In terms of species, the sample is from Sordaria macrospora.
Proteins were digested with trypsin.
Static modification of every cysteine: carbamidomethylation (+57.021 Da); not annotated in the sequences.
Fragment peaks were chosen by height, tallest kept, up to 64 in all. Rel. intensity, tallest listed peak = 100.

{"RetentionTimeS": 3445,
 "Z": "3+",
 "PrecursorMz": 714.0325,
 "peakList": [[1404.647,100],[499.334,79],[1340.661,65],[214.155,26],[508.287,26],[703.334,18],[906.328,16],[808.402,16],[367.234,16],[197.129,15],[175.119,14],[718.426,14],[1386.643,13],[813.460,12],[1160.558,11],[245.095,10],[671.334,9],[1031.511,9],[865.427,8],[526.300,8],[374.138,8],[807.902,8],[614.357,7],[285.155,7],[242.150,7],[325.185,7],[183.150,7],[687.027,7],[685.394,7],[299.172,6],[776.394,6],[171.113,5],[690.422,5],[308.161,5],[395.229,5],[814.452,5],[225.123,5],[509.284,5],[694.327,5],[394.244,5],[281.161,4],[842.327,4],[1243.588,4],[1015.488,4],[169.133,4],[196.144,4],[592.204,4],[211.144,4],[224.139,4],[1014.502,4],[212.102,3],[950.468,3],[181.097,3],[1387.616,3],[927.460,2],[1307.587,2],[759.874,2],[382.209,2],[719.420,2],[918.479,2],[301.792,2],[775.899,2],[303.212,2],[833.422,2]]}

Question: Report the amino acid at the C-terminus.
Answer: R = arginine.

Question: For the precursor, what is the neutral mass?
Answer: The value is 2139.076 Da, the product of (m/z − 1.00728) and 3.

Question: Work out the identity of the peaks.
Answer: 175.119 y1, 303.212 y2, 499.334 y4, 614.357 y5, 685.394 y6, 813.460 y8, 1031.511 y9, 1160.558 y10, 1307.587 y11, 1404.647 y12, 807.902 y14^2+, 242.150 b2, 299.172 b3, 526.300 b5, 1014.502 y9-NH3, 1340.661 y12-CH4SO, 1386.643 y12-H2O, 1387.616 y12-NH3, 694.327 y12-NH3^2+, 775.899 y14-CH4SO^2+, 224.139 b2-H2O, 225.123 b2-NH3, 281.161 b3-H2O, 394.244 b4-H2O, 395.229 b4-NH3, 508.287 b5-H2O, 718.426 b7-H2O, 719.420 b7-NH3, 214.155 a2, 169.133 int PV-CO, 171.113 int IG, 183.150 int PL-CO, 197.129 int PV, 211.144 int PL, 212.102 int NP, 245.095 int PM(ox), 285.155 int GIN, 325.185 int INP, 374.138 int PM(ox)E, 382.209 int GINP, 592.204 int PM(ox)EW(diox)

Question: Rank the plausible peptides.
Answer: QIGINPLPM(ox)EW(diox)GAADPVKR, 90%

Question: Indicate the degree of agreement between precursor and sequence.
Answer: -1.2 ppm, based on a calculated m/z of 714.0334.

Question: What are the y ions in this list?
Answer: y1, y2, y4, y5, y6, y8, y9, y10, y11, y12 and y14.

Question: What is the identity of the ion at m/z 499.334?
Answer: For m/z 499.334, the assignment is y4: the last 4 residues (PVKR), charge 1+.

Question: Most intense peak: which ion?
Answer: m/z 1404.647 corresponds to y12, i.e. the last 12 residues (PMEWGAADPVKR), charge 1+.